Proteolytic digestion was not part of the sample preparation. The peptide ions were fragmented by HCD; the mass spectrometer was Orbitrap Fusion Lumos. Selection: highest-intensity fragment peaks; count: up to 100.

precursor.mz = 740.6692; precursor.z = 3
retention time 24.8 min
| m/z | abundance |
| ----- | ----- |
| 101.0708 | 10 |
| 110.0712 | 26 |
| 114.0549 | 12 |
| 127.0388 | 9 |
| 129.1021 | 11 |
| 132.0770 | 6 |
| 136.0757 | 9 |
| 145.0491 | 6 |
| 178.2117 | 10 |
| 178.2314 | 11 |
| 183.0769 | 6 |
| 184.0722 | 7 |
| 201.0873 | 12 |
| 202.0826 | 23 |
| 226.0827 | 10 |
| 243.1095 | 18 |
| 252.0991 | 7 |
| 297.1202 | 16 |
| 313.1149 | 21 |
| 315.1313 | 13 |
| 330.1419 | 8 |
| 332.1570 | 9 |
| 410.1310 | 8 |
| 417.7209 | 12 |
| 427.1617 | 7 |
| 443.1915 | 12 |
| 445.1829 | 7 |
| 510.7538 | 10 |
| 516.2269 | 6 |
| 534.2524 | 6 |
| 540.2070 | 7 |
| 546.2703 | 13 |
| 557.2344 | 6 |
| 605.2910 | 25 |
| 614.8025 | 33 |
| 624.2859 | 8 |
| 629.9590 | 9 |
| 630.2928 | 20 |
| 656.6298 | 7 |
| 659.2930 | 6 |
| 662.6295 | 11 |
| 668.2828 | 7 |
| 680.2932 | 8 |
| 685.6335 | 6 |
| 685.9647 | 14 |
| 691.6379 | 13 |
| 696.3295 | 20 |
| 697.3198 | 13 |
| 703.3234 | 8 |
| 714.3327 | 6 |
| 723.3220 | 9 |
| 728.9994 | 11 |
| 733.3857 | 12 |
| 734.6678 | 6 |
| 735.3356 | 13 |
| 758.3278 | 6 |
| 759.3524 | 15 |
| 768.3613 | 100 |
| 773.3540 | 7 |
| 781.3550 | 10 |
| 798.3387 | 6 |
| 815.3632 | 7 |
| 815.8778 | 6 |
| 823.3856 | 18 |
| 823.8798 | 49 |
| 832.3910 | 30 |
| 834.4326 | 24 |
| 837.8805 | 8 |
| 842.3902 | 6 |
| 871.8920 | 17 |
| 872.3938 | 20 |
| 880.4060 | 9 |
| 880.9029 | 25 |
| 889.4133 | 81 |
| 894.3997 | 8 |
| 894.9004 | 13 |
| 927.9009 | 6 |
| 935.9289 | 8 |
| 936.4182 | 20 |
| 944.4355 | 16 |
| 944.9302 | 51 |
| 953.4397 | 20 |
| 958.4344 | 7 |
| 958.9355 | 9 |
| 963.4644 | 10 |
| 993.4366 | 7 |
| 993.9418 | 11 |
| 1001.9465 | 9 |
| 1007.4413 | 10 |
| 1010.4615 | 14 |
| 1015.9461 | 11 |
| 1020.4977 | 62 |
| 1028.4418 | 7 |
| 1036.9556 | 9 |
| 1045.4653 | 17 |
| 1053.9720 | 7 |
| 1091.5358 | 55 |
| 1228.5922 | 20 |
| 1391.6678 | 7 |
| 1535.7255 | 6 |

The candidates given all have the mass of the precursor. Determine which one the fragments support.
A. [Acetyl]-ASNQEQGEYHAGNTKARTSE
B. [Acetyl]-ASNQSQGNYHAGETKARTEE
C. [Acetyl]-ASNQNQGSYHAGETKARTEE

It is C, [Acetyl]-ASNQNQGSYHAGETKARTEE. b and y ions matched in the spectrum: 9 for A, 23 for B and 26 for C.

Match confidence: confident, 99%
What each peak is: 101.07 immonium Q; 110.07 immonium H; 114.05 b(1); 136.08 immonium Y; 183.08 b(2)-H2O; 184.07 SN-H2O internal; 201.09 b(2); 202.08 SN internal; 243.11 NQ internal; 297.12 b(3)-H2O; 315.13 b(3); 330.14 SNQ internal; 417.72 y(7)^2; 443.19 b(4); 445.18 GSYH internal; 510.75 y(9)^2; 534.25 y(4); 540.21 b(5)-NH3; 546.27 y(10)^2; 557.23 b(5); 605.29 y(5); 614.80 y(11)^2; 696.33 y(12)^2; 733.39 y(6); 734.67 precursor-H2O^3; 759.35 y(14)-H2O^2; 768.36 y(14)^2; 823.39 y(15)-H2O^2; 823.88 y(15)-NH3^2; 832.39 y(15)^2; 834.43 y(7); 880.41 y(16)-H2O^2; 880.90 y(16)-NH3^2; 889.41 y(16)^2; 944.44 y(17)-H2O^2; 944.93 y(17)-NH3^2; 953.44 y(17)^2; 963.46 y(8); 1001.95 y(18)-NH3^2; 1010.46 y(18)^2; 1020.50 y(9); 1045.47 y(19)-NH3^2; 1053.97 y(19)^2; 1091.54 y(10); 1228.59 y(11); 1391.67 y(12); 1535.73 y(14)